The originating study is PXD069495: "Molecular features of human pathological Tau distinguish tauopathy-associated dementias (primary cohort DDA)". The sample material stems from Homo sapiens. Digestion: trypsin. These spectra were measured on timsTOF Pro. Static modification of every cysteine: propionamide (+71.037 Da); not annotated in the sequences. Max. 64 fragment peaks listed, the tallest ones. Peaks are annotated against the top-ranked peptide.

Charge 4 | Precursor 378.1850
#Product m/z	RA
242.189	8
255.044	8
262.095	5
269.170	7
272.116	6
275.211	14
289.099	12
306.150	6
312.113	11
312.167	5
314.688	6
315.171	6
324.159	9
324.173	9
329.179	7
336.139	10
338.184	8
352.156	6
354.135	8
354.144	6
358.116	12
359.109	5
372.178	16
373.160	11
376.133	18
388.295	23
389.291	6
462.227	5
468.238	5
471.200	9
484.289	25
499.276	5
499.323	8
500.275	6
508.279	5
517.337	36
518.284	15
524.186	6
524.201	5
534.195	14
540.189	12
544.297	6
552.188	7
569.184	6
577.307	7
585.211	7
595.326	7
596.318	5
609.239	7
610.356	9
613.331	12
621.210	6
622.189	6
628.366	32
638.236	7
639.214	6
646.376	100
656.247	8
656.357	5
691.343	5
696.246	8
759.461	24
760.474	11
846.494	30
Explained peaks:
484.289 → y4
613.331 → y5 +E
691.343 → y11^2
656.247 → b5
595.326 → y5-H2O
552.188 → b4-NH3
638.236 → b5-H2O
639.214 → b5-NH3
Proposed peptides:
- QEHCSQLESHLK - probable, 90%
Modifications: only the fixed ones
Calculated mass: 1508.7042 Da
Intensity explained: 10%
Bond coverage: 4 of 11
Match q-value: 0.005
From protein: Early endosome antigen 1 (EEA1, Q15075)
Protein positions: 701-712
Organism: Homo sapiens
Precursor neutral mass: 1508.711 Da
Probably co-isolated: NCSIEEIKK (3+, m/z 378.87): b2 289.099, y3 388.295, y4 517.337, y5 646.376, y6 759.461, y7 846.494